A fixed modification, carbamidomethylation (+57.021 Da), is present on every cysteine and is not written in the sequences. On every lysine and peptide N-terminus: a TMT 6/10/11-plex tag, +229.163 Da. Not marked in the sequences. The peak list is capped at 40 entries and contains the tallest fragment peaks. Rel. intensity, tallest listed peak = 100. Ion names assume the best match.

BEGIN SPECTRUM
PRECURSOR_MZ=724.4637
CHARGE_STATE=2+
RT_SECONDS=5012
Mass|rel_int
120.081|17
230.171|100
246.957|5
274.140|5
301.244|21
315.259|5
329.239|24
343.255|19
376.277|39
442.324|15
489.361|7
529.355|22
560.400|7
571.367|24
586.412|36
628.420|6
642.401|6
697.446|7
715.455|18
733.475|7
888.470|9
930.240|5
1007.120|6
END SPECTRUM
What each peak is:
m/z 120.081: Imm-F
m/z 230.171: intact tag
m/z 274.140: internal SVS
m/z 301.244: a1
m/z 329.239: b1
m/z 376.277: y1
m/z 442.324: b2
m/z 489.361: y2
m/z 529.355: b3
m/z 586.412: y3
m/z 628.420: b4
m/z 697.446: b5-H2O
m/z 715.455: b5
m/z 733.475: y4
Peptide matches:
1. VLSVSFPIK 99%
PTMs: only the fixed ones
Chemical formula: C64[13C]8H120N12[15N]2O16
Theoretical neutral mass: 1446.9216 Da
Mass error: -6.0 ppm
Intensity explained: 79%
Cleavages seen: 8 of 8
Termini: one end was not made by the enzyme
Residues the ladder does not order: none

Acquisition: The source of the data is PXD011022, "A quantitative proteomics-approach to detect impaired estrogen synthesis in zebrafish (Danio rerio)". This sample is of Danio rerio origin. Experimental condition: material: liver; time: 21 days exposure. Proteins were subjected to digestion with trypsin. For these measurements the instrument was Q Exactive.